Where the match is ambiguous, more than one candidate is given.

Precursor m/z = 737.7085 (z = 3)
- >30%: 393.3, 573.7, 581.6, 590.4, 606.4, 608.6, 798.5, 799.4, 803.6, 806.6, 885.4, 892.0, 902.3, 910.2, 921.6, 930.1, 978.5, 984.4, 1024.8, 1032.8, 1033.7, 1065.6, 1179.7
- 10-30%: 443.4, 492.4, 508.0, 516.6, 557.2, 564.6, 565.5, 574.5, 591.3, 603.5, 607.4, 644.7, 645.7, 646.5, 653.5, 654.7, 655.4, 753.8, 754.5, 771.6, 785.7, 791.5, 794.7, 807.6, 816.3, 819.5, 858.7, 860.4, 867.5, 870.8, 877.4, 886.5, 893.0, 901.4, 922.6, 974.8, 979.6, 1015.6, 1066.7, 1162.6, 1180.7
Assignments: [(393.3, "y3 +FVK"), (492.4, "y4 +V"), (606.4, "y5 +N"), (806.6, "y7 +TV"), (921.6, "y8 +D"), (978.5, "y9 +G"), (1065.6, "y10 +S"), (1179.7, "y11 +N"), (590.4, "y11^2"), (771.6, "y14^2 +QSF"), (557.2, "b5"), (798.5, "b7 +IQ"), (573.7, "b10^2 +SFN"), (803.6, "b15^2"), (910.2, "b17^2 +NV"), (1162.6, "y11-NH3"), (867.5, "b8-H2O"), (974.8, "b18-H2O^2"), (443.4, "b8^2 or b4"), (885.4, "y16^2 or b8"), (607.4, "y5 isotope"), (799.4, "b7 isotope"), (807.6, "y7 isotope"), (922.6, "y8 isotope"), (979.6, "y9 isotope"), (1066.7, "y10 isotope"), (1180.7, "y11 isotope")]
Proposed sequence: AANK[+58.0055]NIQSFNSGDTVNVFVK
Reliability: 70%
Competing matches: something unlisted, 30%
Neutral mass: 2210.104 Da

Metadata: Sample conditions: organism: Bdellovibrio bacteriovorus; material: cells; extract: sucrose gradient top fraction (soluble cytosolic proteins); method: LTQ Orbitrap Velos, CID, 120 min stepped gradient. enzyme=trypsin. Fragmentation mode: CID. Fragment m/z values are accurate only to about 0.5.